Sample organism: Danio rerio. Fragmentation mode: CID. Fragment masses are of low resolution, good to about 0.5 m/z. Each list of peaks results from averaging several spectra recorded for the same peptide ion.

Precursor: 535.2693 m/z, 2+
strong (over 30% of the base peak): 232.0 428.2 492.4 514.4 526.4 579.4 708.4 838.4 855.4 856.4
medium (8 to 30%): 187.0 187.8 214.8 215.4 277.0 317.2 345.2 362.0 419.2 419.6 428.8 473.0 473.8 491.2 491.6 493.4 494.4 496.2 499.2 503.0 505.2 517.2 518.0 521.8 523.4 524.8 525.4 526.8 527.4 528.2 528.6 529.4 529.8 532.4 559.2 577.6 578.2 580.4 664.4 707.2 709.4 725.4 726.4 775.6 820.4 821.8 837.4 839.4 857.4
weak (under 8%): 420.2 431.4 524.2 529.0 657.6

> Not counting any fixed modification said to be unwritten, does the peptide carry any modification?
No, nothing to report.

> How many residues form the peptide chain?
Residue count: 9.

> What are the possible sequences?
{"DVFESFLGR": "secure, 99%"}

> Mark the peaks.
y2 (232.0) | y3 (345.2) | y4 (492.4) | y5 (579.4) | y6 (708.4) | y7 (855.4) | y7^2+ (428.2) | b3 (362.0) | b4 (491.2) | b5 (578.2) | b6 (725.4) | b7 (838.4) | b6-18 (707.2) | b7-18 (820.4) | a2 (187.0) | precursor-18^2+ (526.4) | y4 iso1 (493.4) | y5 iso1 (580.4) | y6 iso1 (709.4) | b7 iso1 (839.4) | y7 iso1 (856.4)

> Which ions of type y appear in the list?
y2, y3, y4, y5, y6 and y7.

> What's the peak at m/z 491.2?
m/z: 491.2 | Ion: b4 | Description: the first 4 residues (DVFE), charge 1+

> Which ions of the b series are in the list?
b3, b4, b5, b6 and b7.